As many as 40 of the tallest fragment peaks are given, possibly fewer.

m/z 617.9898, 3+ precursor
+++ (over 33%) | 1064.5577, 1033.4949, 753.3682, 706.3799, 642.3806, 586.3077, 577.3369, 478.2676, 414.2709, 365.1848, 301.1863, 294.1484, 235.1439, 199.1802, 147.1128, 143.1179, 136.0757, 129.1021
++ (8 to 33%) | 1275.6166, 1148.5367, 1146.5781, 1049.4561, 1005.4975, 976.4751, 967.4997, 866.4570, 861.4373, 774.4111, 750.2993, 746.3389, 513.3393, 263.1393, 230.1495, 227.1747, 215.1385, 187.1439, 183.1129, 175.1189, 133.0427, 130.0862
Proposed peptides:
#1 IIDRFESN(deam)GLEVIAM(ox)K (99%)
Monoisotopic mass: 1850.9448 Da; Mass error: +1.5 ppm; Explained intensity: 60%; Bond coverage: 11 of 15; Protein: Nucleoside diphosphate kinase (ndk, A0A3S3CJ94); Taxon: Helicobacter pylori; Precursor neutral mass: 1850.948 Da; Stretches of unproven order: D3-E6
Ion assignments: 199.18 a2 | 1033.49 b9 | 365.18 y3 | 478.27 y4 | 129.10 y1-H2O | 706.38 y6 | 577.34 y5 | 294.15 y2 | 147.11 y1 | 301.19 y3-CH4SO | 414.27 y4-CH4SO | 642.38 y6-CH4SO | 861.44 b7 | 774.41 b6 | 513.34 y5-CH4SO | 230.15 y2-CH4SO | 976.48 b8 | 130.09 y1-NH3 | 1146.58 b10 | 227.17 b2 | 1005.50 a9 | 1275.62 b11

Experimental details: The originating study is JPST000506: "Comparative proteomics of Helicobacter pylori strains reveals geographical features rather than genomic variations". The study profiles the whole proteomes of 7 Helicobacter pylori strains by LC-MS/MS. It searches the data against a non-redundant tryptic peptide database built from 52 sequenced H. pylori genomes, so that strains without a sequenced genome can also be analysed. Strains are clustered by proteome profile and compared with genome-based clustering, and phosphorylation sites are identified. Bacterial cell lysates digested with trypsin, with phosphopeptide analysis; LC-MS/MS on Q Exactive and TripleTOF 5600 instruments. Experimental condition: organism: Helicobacter pylori. Digest: trypsin.